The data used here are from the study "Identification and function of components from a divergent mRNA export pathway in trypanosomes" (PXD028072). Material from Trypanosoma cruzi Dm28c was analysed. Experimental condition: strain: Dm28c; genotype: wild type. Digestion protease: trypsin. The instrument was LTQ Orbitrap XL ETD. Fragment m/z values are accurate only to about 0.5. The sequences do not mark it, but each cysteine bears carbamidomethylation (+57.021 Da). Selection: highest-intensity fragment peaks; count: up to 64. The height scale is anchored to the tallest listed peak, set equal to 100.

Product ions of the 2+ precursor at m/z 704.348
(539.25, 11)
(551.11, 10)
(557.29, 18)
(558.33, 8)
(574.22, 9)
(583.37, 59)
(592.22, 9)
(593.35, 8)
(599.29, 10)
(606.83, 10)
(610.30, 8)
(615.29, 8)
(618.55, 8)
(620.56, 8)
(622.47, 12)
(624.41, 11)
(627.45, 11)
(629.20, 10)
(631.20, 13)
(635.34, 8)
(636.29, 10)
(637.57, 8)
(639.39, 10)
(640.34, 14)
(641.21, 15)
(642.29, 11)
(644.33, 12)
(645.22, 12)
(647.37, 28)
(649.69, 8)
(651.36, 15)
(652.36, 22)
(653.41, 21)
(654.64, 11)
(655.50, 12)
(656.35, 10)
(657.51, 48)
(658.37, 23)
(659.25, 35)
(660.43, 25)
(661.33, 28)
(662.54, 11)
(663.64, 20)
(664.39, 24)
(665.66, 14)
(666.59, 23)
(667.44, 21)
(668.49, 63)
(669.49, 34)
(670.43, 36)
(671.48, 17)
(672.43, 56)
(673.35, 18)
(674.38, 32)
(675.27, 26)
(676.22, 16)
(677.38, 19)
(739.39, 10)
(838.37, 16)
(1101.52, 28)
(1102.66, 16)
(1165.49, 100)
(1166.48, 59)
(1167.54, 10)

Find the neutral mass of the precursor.
1406.681 Da, where the mass equals 2 times (m/z − 1.00728).

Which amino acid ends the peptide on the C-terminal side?
It is arginine (R).

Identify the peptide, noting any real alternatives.
NKPTEVM[Oxidation]TATGSR
Match probability: 0.99

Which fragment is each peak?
{"y(11)": 1165.49, "y(11) M+1": 1166.48, "y(11)^2": 583.37, "b(6)-NH3": 652.36, "y(8)": 838.37, "b(6)-H2O": 651.36, "y(7)": 739.39, "y(6)": 592.22}

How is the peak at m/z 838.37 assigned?
That peak, m/z 838.37, is y(8): the last 8 residues (VMTATGSR), charge 1+.

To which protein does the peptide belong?
Prohibitin (TCDM_03718, V5DJR3), residues 92 to 104.

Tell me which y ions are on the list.
y6, y7, y8 and y11.

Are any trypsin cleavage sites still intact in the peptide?
No.